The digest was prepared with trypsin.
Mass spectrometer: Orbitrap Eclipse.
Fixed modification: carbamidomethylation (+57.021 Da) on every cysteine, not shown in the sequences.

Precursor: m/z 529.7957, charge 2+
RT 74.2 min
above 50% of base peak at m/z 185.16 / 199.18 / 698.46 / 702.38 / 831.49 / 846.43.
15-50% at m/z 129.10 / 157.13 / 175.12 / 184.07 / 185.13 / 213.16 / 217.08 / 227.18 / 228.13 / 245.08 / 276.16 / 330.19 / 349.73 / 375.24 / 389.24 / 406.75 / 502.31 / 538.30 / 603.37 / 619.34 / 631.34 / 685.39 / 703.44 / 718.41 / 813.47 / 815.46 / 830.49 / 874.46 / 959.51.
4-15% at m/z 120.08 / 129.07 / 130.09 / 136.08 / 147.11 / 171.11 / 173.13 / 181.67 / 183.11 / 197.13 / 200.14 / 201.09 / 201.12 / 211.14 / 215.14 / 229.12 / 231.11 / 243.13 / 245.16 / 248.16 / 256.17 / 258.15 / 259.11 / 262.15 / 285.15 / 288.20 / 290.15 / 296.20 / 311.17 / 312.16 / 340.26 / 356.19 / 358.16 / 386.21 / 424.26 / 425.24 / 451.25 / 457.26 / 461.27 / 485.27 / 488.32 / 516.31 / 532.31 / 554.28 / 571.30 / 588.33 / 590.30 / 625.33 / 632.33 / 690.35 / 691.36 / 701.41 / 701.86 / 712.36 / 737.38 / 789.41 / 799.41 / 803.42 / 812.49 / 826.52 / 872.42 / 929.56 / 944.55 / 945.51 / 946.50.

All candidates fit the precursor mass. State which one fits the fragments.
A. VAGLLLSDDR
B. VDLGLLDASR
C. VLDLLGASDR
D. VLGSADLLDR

Result: D, VLGSADLLDR.

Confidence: 99%
Peak identities: y(1) +R at 175.12, y(2) +D at 290.15, y(4) +LL at 516.31, y(5) +D at 631.34, y(6) +A at 702.38, y(7) +S at 789.41, y(8) +G at 846.43, y(9) +L at 959.51, b(2) +VL at 213.16, a(2) at 185.16, int LGS at 258.15
Apparently also in the isolation window: LILVSAGGVTK, 2+, precursor 529.33. Ions: y(1) at 147.11, b(2) at 227.18, y(2) at 248.16, b(3) at 340.26, y(5) at 461.27, y(6) at 532.31, y(7) at 619.34, y(8) at 718.41, y(9) at 831.49